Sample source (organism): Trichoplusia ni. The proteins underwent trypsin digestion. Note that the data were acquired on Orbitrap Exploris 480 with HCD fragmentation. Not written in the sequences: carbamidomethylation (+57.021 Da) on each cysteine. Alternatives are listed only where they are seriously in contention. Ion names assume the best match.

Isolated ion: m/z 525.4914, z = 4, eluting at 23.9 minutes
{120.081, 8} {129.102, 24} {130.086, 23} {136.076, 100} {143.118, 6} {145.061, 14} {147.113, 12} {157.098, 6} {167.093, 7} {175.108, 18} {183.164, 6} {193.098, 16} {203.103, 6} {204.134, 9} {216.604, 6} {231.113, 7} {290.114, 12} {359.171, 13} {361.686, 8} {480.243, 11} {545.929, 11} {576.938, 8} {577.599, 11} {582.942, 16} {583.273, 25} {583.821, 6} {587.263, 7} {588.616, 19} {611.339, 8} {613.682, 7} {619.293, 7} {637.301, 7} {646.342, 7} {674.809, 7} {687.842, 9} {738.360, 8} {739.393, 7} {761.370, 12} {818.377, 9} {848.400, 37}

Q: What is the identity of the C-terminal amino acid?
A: K, that is, lysine.

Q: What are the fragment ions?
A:
147.113,y1
204.134,y2
611.339,y5
739.393,y6
480.243,y8++
619.293,y10++
761.370,y12++
545.929,y13+++
588.616,y14+++
129.102,y1-H2O
130.086,y1-NH3
361.686,y6-NH3++
674.809,y11-NH3++
145.061,a2
136.076,immonium Y

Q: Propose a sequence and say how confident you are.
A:
* DGYQNRQYDGYQNRHGK (99%)

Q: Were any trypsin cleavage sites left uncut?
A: 2 missed: after R6 and R14.